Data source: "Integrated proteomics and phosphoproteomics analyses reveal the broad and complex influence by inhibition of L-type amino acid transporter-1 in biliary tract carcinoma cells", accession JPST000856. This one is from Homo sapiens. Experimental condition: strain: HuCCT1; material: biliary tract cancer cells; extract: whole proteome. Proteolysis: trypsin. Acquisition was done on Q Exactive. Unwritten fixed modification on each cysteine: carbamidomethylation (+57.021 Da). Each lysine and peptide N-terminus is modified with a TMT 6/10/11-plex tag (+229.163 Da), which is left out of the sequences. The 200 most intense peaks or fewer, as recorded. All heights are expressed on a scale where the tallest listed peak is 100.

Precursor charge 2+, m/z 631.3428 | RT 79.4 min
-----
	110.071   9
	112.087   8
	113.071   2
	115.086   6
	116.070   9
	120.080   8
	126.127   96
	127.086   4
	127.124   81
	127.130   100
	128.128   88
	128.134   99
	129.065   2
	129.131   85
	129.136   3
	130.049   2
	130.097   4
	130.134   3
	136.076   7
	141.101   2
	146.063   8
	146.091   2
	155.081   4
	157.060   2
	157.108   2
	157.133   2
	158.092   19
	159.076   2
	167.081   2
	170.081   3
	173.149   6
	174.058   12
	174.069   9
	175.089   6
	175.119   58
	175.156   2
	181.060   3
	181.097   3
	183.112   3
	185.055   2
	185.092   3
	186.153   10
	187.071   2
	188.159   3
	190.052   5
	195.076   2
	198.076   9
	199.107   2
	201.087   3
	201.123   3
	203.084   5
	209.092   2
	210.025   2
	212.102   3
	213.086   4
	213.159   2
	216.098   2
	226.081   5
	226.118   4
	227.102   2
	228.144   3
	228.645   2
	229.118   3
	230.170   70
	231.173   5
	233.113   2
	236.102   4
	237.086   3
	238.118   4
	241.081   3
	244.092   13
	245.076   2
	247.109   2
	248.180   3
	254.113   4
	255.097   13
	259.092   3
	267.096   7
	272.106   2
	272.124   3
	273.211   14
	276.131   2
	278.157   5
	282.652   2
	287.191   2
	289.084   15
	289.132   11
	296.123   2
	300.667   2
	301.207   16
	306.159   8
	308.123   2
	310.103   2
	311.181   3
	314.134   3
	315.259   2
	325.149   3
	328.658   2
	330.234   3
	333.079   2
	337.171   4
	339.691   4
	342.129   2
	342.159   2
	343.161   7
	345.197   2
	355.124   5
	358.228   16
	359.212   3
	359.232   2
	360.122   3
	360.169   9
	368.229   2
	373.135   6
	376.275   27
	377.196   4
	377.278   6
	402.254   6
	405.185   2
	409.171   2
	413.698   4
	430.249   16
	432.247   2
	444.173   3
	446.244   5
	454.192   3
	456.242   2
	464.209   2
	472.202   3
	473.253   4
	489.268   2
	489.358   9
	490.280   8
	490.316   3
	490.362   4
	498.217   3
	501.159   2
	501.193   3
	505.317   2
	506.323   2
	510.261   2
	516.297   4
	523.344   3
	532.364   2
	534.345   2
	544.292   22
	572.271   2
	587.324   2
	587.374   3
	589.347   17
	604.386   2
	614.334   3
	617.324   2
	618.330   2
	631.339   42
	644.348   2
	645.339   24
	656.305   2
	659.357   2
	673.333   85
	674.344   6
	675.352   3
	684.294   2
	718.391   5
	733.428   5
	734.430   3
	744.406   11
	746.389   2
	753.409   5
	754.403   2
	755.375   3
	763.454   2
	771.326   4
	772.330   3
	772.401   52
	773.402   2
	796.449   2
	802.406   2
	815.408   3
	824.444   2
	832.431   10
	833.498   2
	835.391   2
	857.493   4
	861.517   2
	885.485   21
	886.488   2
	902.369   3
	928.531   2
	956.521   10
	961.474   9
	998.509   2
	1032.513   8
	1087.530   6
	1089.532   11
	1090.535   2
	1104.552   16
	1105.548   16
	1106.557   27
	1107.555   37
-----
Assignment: AENQ[Deamidated]VLAMR (99%)
Formula: C50[13C]4H93N14[15N]O17S
Mass error: +0.9 ppm
Bond coverage: 8 of 8
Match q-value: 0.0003
From protein: B-cell receptor-associated protein 31 (BCAP31, P51572)
Protein positions: 205-213
Organism: Homo sapiens
Labelled peaks: 112.09 (R-NH3 immonium), 126.13 (tag reporter), 127.12 (tag reporter), 127.13 (tag reporter), 128.13 (tag reporter), 128.13 (tag reporter), 129.13 (tag reporter), 129.14 (tag reporter), 130.13 (tag reporter), 157.11 (y1-H2O), 158.09 (y1-NH3), 175.09 (internal AM-CO), 175.12 (y1), 201.12 (internal Q[Deamidated]V-CO), 203.08 (internal AM), 213.16 (internal VL), 216.10 (internal EN-CO), 226.08 (internal EN-H2O), 229.12 (internal Q[Deamidated]V), 230.17 (tag ion), 231.17 (tag ion isotope), 244.09 (internal EN), 273.21 (a1), 289.13 (y2-NH3), 301.21 (b1), 306.16 (y2), 343.16 (internal NQ[Deamidated]V), 355.12 (internal ENQ[Deamidated]-H2O), 360.17 (y3-NH3), 373.14 (internal ENQ[Deamidated]), 377.20 (y3), 402.25 (a2), 430.25 (b2), 456.24 (internal NQ[Deamidated]VL), 472.20 (internal ENQ[Deamidated]V), 473.25 (y4-NH3), 490.28 (y4), 516.30 (a3), 544.29 (b3), 589.35 (y5), 631.34 (prec(2+)), 645.34 (a4), 656.31 (b4-NH3), 673.33 (b4), 718.39 (y6), 744.41 (a5), 755.38 (b5-NH3), 772.40 (b5), 773.40 (b5 isotope), 815.41 (y7-NH3), 832.43 (y7), 857.49 (a6), 885.49 (b6), 886.49 (b6 isotope), 928.53 (a7), 956.52 (b7), 961.47 (y8)